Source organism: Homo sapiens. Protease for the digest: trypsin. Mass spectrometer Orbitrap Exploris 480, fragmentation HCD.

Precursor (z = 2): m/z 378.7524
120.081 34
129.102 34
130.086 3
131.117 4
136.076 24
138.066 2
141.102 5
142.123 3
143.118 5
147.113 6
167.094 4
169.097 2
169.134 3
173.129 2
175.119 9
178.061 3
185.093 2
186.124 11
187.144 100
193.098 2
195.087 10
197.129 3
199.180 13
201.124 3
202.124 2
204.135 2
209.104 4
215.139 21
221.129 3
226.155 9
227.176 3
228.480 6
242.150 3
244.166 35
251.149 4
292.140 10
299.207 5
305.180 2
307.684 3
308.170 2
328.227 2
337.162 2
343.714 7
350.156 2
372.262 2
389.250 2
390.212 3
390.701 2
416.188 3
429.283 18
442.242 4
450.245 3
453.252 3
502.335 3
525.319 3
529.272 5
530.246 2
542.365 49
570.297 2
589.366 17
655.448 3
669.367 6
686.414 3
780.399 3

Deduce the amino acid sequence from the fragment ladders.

Precursor neutral mass is 755.490 Da (m/z 378.7524, charge state 2+).

Series: y; read from: C-terminus; start: water plus a proton (19.018):
y1 147.113: +128.095 = K
y2 244.166: +97.053 = P
y3 372.262: +128.096 = K
y4 429.283: +57.021 = G
y5 542.365: +113.082 = L/I
y6 655.448: +113.083 = L/I
Whole peptide (MH+) minus the last y ion: 101.05 = T

b series, read from the N-terminus, starting from a proton (1.007):
b2 215.139: +214.132 = perhaps L/I + T (order unknown)
b3 328.227: +113.088 = L/I

TLLGKPK, calculated mass 755.491 Da, is the peptide that was matched. Note that the steps do not separate L from I.

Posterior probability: 99%
Explained peaks: 187.144 is a2 | 542.365 is y5 | 244.166 is y2 | 129.102 is y1-18 | 215.139 is b2 | 429.283 is y4 | 199.180 is int. LL-28 | 186.124 is int. GK | 226.155 is y2-18 | 147.113 is y1 | 299.207 is int. LGK | 655.448 is y6 | 130.086 is y1-17 | 227.176 is int. LL | 197.129 is b2-18 | 372.262 is y3 | 328.227 is b3